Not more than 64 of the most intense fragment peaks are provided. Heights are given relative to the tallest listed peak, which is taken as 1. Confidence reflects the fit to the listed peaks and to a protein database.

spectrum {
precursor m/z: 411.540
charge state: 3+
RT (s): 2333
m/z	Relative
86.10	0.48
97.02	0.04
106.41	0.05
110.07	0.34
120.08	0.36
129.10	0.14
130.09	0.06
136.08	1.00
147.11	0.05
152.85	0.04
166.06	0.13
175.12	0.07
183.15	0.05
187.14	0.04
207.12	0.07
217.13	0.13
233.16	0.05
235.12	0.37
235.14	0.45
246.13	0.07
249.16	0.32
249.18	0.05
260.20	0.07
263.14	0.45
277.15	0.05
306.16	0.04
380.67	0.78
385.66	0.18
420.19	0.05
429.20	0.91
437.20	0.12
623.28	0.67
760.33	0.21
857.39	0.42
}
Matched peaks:
* 175.12 = y1
* 306.16 = y2
* 437.20 = y3
* 623.28 = y4
* 760.33 = y5
* 380.67 = y5++
* 857.39 = y6
* 429.20 = y6++
* 263.14 = b2
* 235.14 = a2
* 207.12 = PH-CO internal
* 235.12 = PH internal
* 249.16 = YL-CO internal
* 277.15 = YL internal
* 86.10 = Imm-L/I
* 110.07 = Imm-H
* 136.08 = Imm-Y
Possible identities:
1. VYLPHWMMR | firm
PTMs: none | Calculated mass: 1231.5994 Da | Share of listed intensity explained: 81% | Cleavages seen: 7 of 8 | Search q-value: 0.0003 | Observed mass: 1231.598 Da

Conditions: Cleavage enzyme: trypsin. Tandem mass spectra were obtained on Q Exactive Plus.